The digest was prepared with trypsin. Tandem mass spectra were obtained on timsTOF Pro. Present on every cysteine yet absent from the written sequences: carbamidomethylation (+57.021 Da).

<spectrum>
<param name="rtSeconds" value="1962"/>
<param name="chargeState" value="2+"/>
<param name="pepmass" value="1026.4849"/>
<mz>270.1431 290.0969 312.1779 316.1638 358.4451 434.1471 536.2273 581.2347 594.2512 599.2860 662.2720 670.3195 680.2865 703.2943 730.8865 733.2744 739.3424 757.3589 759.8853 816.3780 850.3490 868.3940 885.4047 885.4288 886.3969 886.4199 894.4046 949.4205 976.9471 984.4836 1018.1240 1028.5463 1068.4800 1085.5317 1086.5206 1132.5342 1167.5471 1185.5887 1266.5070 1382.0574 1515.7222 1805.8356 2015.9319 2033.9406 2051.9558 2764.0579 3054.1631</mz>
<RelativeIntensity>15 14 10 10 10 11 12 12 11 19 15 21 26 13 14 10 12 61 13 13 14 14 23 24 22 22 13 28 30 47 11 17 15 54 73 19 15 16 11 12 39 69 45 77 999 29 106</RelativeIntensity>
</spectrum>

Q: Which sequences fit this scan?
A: VFSSDGSSTVTVQSAADTHR
How sure: 0.99
Runners-up: n/a

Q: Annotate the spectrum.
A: SSD internal at 290.0969, y2 at 312.1779, b3-H2O at 316.1638, b5 at 536.2273, y5 at 599.2860, b7-H2O at 662.2720, y6 at 670.3195, b7 at 680.2865, y7-H2O at 739.3424, y7 at 757.3589, y16 2+ at 816.3780, b9-H2O at 850.3490, y8-NH3 at 868.3940, y8 at 885.4288, y18-H2O 2+ at 894.4046, b10-H2O at 949.4205, y19 2+ at 976.9471, y9 at 984.4836, b11 at 1068.4800, y10 at 1085.5317, b12 at 1167.5471, y18 at 1805.8356, p at 2051.9558

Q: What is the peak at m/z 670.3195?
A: The peak at m/z 670.3195 is the ion y6, which here means the last 6 residues (AADTHR), charge 1+.